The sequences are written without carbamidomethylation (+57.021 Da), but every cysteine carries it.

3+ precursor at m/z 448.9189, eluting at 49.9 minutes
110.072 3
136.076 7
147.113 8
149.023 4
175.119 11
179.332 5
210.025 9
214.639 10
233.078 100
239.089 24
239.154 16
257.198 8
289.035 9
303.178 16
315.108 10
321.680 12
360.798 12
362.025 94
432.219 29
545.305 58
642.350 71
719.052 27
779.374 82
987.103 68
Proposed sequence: FKWGALPLEQR, 0.99
Modifications: none
Calculated monoisotopic mass: 1343.7350 Da
Precursor error: -0.1 ppm
Protein match: Uncharacterized protein (CHLRE_03g146487v5, A8J2W2)
Species: Chlamydomonas reinhardtii
Observed mass: 1343.735 Da
Fragment annotation: 175.119 (y1), 303.178 (y2), 321.680 (y5²⁺), 432.219 (y3), 545.305 (y4), 642.350 (y5)

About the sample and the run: Source species: Chlamydomonas reinhardtii. Sample conditions: material: cells, membrane-enriched pellet; treatment: control (UV-B blocked); time: 16 h; medium: High Salt Medium. The peptides come from proteins digested with trypsin. Spectra from Q Exactive HF.